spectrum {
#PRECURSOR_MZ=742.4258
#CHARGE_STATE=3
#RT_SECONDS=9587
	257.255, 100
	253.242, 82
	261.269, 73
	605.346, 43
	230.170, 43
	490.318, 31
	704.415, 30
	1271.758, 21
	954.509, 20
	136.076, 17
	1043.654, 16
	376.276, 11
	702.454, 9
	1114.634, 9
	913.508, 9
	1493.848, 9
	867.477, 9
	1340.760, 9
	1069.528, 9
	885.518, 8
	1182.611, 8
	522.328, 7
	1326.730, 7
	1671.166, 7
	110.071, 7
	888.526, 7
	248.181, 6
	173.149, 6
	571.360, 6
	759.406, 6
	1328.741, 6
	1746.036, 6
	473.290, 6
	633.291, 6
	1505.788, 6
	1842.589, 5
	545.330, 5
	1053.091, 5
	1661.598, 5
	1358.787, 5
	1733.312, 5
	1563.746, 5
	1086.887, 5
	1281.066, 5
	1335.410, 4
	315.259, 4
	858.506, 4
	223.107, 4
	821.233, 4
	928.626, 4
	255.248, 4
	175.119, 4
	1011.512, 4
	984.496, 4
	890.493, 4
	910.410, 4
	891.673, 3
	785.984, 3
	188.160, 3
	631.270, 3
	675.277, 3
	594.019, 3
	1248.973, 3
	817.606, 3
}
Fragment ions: y1 (376.276), y2 (490.318), y3 (605.346), y4 (704.415), y5 (867.477), y6 (954.509), y7 (1069.528), y8 (1182.611), b2 (702.454), b4 (928.626), b5 (1043.654), b5 2+ (522.328), b7 (1271.758), b8 (1358.787), y2-NH3 (473.290), y11-H2O (1505.788), imm Y (136.076), cleaved tag (230.170)
Top candidate: (tmt)-K(tmt)DLLDLDSYVDNK(tmt)
Match confidence: firm, 99%
Could also be: none close
Modified residues: a TMT 6/10/11-plex tag on the N-terminus, a TMT 6/10/11-plex tag on K1 and a TMT 6/10/11-plex tag on K13; Monoisotopic mass: 2224.2559 Da; Error: -0.2 ppm; Bond coverage: 10 of 12; Neutral mass: 2224.256 Da

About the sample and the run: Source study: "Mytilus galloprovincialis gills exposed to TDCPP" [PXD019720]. The specimen is from Mytilus galloprovincialis. Sample details: run type: fraction series; material: gills; mixed conditions: control, solvent control (acetone) and TDCPP 10 µg/L at 7 and 28 days; extract: high pH reversed-phase peptide fraction; fraction: fraction 5. Protein cleavage by trypsin. Acquisition was done on LTQ Orbitrap Elite.